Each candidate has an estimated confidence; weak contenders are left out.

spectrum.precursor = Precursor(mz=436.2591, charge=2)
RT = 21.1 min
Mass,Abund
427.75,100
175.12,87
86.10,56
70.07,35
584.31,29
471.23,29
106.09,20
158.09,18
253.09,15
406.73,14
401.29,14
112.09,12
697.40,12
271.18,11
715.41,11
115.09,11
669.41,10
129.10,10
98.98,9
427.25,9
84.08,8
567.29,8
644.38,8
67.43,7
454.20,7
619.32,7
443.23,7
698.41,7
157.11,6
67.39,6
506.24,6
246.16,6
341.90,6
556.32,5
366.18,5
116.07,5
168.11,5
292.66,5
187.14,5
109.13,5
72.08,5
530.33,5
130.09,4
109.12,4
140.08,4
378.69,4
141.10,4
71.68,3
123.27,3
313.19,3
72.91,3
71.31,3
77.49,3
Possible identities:
- RANELLR (0.99)
PTMs: none; Molecular formula: C36H66N14O11; Mass error: +0.1 ppm; Intensity explained: 64%; Bond coverage: 6 of 6; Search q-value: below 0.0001; Protein match: ABC transporter domain-containing protein (BATR1942_20275, A0ABM5M4A2)
Annotation:
175.12	y1
401.29	y3
530.33	y4
644.38	y5
715.41	y6
471.23	b4
584.31	b5
292.66	b5 2+
697.40	b6
157.11	y1-H2O
158.09	y1-NH3
271.18	y2-NH3
454.20	b4-NH3
567.29	b5-NH3
443.23	a4
556.32	a5
427.25	prec-H2O 2+
427.75	prec-NH3 2+
86.10	imm. L/I
112.09	imm. R-NH3

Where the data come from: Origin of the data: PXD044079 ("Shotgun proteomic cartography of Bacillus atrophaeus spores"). Sample species: Bacillus atrophaeus ATCC 9372. Conditions of this sample: strain: ATCC 9372; material: spores; extract: SDS-PAGE single band, trypsin digest. Protease used: trypsin. Measured on Q Exactive HF.